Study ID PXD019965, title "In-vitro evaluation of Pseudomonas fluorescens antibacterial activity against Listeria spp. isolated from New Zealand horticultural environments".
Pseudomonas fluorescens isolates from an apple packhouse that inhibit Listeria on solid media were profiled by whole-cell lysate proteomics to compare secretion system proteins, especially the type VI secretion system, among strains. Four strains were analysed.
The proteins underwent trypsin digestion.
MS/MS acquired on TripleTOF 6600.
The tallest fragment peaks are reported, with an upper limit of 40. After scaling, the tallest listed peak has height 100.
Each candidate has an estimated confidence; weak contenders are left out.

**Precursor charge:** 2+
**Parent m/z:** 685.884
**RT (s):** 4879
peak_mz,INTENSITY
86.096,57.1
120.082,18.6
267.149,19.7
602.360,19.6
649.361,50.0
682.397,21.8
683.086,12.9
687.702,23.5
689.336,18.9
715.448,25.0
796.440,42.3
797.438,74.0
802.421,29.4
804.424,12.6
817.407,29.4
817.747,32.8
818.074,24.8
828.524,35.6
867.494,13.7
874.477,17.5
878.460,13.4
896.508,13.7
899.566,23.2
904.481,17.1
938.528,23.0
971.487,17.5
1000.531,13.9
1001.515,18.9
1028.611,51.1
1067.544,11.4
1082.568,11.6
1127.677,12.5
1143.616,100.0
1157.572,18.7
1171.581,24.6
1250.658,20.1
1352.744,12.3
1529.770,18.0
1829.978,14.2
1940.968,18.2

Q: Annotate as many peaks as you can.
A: imm. L/I (86.096), y5 (602.360), y6 (715.448), y7 (828.524), y8 (899.566), y9 (1028.611), y10 (1127.677)

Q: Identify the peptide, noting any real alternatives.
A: ENVEALIADLKR (99%)

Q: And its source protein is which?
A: Large ribosomal subunit protein uL1 (rplA, Q3K5X8), residues 187 to 198.

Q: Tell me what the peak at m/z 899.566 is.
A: At m/z 899.566: y8, corresponding to the last 8 residues (ALIADLKR), charge 1+.

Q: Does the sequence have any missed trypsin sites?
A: The chain stayed uncut after K11, which makes 1.

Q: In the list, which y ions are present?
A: y5, y6, y7, y8, y9 and y10.